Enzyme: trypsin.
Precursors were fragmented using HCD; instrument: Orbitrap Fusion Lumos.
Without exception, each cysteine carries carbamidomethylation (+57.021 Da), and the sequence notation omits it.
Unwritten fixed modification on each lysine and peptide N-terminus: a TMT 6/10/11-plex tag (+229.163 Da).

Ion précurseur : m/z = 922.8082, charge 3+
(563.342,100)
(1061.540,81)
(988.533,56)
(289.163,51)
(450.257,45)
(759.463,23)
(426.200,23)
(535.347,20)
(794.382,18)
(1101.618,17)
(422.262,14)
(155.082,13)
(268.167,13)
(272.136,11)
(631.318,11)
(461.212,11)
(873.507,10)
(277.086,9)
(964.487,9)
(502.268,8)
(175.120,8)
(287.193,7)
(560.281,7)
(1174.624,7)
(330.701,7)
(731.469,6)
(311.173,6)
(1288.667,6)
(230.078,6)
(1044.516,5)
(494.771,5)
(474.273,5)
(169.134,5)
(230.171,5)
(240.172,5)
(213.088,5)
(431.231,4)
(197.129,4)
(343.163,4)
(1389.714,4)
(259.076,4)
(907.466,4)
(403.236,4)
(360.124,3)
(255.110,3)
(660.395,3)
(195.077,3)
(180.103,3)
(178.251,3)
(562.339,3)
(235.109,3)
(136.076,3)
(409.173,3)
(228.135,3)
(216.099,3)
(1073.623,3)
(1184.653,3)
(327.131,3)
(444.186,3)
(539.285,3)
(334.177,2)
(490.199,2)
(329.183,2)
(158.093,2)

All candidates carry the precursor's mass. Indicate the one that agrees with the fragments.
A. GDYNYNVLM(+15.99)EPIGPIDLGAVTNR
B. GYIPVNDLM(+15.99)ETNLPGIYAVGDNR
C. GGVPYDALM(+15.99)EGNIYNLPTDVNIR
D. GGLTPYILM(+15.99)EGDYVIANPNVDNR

Candidate B. b and y ions that find a matching peak: 3 for A, 20 for B, 2 for C and 3 for D.

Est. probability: 99%
Fragment assignments:
136.076 → immonium Y
155.082 → internal PG
158.093 → y1-NH3
169.134 → internal PV-CO
175.120 → y1
197.129 → internal PV
216.099 → internal TN
228.135 → internal NL
230.078 → internal ND
230.171 → tag ion
235.109 → internal YA
259.076 → internal M(+15.99)E-H2O
268.167 → internal LPG
272.136 → y2-NH3
277.086 → internal M(+15.99)E
287.193 → b1
289.163 → y2
311.173 → internal PVN
329.183 → internal TNL
334.177 → internal GIY
343.163 → internal NDL
422.262 → a2
426.200 → internal PVND
431.231 → internal PGIY
444.186 → y4-NH3
450.257 → b2
461.212 → y4
490.199 → internal NDLM(+15.99)
502.268 → internal PGIYA
535.347 → a3
539.285 → internal PVNDL
560.281 → y5
563.342 → b3
631.318 → y6
660.395 → b4
731.469 → a5
759.463 → b5
794.382 → y7
873.507 → b6
907.466 → y8
964.487 → y9
988.533 → b7
1044.516 → y10-NH3
1061.540 → y10
1073.623 → a8
1101.618 → b8
1174.624 → y11
1184.653 → b9-CH4SO
1288.667 → y12
1389.714 → y13